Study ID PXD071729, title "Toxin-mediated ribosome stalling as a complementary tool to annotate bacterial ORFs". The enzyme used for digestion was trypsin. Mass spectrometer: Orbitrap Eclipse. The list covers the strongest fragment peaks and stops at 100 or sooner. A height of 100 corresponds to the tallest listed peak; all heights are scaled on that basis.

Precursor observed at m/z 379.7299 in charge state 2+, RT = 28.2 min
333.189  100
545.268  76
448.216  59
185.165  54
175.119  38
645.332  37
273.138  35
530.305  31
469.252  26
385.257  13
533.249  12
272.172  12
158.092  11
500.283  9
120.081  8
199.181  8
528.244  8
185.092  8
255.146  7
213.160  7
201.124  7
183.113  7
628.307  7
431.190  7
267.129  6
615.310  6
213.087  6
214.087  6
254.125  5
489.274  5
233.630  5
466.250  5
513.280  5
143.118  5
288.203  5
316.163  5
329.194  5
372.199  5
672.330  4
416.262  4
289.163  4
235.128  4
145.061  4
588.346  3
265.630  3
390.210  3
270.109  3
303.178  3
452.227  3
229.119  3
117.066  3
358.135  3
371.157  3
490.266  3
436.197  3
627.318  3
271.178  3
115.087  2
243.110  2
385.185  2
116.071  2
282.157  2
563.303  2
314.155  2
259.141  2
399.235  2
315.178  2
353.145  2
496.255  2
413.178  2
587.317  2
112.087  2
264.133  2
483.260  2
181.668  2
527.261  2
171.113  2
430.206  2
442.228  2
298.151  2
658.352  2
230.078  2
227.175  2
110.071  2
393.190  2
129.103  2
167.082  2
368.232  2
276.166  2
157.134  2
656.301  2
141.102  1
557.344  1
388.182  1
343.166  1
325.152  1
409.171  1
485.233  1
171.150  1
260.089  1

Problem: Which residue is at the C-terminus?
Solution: Arginine, i.e. R.

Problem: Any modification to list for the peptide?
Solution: No, none.

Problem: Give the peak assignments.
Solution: y(1) at 175.119 | y(3) at 333.189 | y(4) at 390.210 | y(5) at 489.274 | y(6) at 588.346 | b(2) at 171.113 | y(1)-NH3 at 158.092 | y(3)-H2O at 315.178 | y(3)-NH3 at 316.163 | y(4)-H2O at 372.199 | a(2) at 143.118 | immonium R-NH3 at 112.087

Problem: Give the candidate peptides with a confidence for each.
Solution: AVVVGASR
Chance of being right: 95%
Apparently also in the isolation window: SGDDIPR (2+, m/z 380.19): b(2) at 145.061 | b(3) at 260.089 | y(2) at 272.172 | y(3) at 385.257 | y(4) at 500.283 | y(5) at 615.310 | y(6) at 672.330